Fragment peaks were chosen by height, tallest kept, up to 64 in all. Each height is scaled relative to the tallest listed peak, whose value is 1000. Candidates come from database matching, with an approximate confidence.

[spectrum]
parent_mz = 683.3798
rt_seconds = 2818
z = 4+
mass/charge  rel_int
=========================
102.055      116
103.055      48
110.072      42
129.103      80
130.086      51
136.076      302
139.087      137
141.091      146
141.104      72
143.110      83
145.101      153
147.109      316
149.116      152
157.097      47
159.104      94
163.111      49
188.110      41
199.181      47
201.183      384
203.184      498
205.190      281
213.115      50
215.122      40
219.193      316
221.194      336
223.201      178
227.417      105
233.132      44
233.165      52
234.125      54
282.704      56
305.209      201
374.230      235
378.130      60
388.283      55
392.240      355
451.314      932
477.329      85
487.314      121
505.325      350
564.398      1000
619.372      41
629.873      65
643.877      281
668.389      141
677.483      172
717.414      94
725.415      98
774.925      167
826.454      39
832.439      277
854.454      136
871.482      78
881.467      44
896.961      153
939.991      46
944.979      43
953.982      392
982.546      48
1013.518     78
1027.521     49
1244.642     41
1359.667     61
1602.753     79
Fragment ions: 451.314: y1 | 564.398: y2 | 282.704: y2++ | 677.483: y3 | 392.240: b1 | 505.325: b2 | 668.389: b3 | 725.415: b4 | 854.454: b5 | 643.877: b6++ | 717.414: b7++ | 774.925: b8++ | 832.439: b9++ | 896.961: b10++ | 953.982: b11++ | 1027.521: b12++ | 487.314: b2-H2O | 944.979: b11-H2O++ | 477.329: a2 | 826.454: a5 | 378.130: int FDD | 619.372: int GEK[iTRAQ8plex] | 102.055: immonium E | 136.076: immonium Y | 305.209: intact tag
Possible identities: {"[iTRAQ8plex]-SIYGEK[iTRAQ8plex]FDDENFILK[iTRAQ8plex]": "99%"}
Monoisotopic mass: 2729.5044 Da | Precursor error: -5.2 ppm | Cleavages seen: 14 of 14 | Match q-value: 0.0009 | Order not shown by the fragments: none

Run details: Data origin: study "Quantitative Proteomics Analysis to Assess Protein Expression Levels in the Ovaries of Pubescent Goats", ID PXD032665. The sample is from Capra hircus. Sample conditions: strain: Anhui white goat; material: ovary; itraq mix: prepubertal and pubertal ovaries. The protein sample was treated with trypsin for digestion. Spectra were acquired on Q Exactive HF.